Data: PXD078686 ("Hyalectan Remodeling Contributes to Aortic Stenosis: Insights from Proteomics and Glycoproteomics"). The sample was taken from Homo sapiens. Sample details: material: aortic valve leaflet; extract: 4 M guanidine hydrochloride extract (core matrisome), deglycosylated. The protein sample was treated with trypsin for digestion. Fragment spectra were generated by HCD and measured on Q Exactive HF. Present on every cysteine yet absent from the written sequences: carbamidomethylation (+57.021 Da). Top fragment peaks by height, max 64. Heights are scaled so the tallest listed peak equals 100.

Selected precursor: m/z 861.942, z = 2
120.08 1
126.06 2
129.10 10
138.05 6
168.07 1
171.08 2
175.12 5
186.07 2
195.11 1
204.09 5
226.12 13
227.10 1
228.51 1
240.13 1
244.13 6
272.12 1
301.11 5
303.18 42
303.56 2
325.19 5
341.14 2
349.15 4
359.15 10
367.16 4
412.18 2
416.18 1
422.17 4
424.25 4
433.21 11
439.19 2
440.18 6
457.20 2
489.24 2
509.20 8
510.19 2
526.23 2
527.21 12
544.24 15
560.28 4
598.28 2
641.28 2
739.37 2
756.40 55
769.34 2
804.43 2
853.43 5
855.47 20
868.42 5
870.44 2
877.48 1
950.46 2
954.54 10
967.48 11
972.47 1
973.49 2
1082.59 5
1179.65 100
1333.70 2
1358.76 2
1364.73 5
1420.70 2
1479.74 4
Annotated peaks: 175.12 y1; 303.18 y2; 489.24 y4; 560.28 y5; 756.40 y7; 855.47 y8; 954.54 y9; 1082.59 y10; 1179.65 y11; 1364.73 y13; 1479.74 y14; 804.43 y15^2; 244.13 b2; 359.15 b3; 416.18 b4; 544.24 b5; 641.28 b6; 769.34 b7; 868.42 b8; 967.48 b9; 1420.70 b14; 739.37 y7-NH3; 226.12 b2-H2O; 227.10 b2-NH3; 341.14 b3-H2O; 526.23 b5-H2O; 527.21 b5-NH3; 950.46 b9-NH3; 853.43 precursor-NH3^2; 301.11 int(DGQ); 325.19 int(PQV); 424.25 int(PQVV)
Interpretation: DKDGQPQVVPVAADQR
Estimated probability: 99%
Calculated mass: 1721.8697 Da
Intensity explained: 79%
Cleavages seen: 13 of 15
Species: Homo sapiens
Precursor neutral mass: 1721.869 Da
Order not fixed by the main ion series: P10-V11, A13-D14